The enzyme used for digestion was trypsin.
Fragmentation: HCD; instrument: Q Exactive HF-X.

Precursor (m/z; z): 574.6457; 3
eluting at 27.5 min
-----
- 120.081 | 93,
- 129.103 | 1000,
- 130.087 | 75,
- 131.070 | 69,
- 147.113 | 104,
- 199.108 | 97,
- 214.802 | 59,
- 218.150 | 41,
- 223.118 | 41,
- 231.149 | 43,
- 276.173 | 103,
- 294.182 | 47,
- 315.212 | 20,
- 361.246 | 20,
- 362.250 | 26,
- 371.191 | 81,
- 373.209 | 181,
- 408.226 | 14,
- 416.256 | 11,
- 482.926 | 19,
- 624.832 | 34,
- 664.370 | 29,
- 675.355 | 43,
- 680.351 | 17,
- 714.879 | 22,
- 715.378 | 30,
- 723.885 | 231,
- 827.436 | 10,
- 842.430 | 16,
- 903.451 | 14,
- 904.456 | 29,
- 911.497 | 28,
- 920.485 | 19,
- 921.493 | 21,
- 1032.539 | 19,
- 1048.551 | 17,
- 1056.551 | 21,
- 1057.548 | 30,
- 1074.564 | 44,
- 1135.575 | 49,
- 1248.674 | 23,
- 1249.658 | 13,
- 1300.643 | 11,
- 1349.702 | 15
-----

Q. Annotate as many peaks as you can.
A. 147.11 [y1 +K] | 373.21 [y3 +PE] | 664.37 [y5 +KY] | 920.49 [y7 +QQ] | 1048.55 [y8 +Q] | 1135.58 [y9 +S] | 1248.67 [y10 +L] | 624.83 [y10 2+] | 482.93 [y12 3+ +PT] | 276.17 [b2 +FK] | 294.18 [b5 2+ +PTL] | 1349.70 [b11] | 675.36 [b11 2+] | 723.89 [b12 2+ +P] | 129.10 [y1-H2O] | 130.09 [y1-NH3] | 903.45 [y7-NH3] | 714.88 [b12-H2O 2+] | 715.38 [b12-NH3 2+] | 120.08 [imm F] | 921.49 [y7 13C]

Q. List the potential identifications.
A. FKPTLSQQQKYPEK (99%)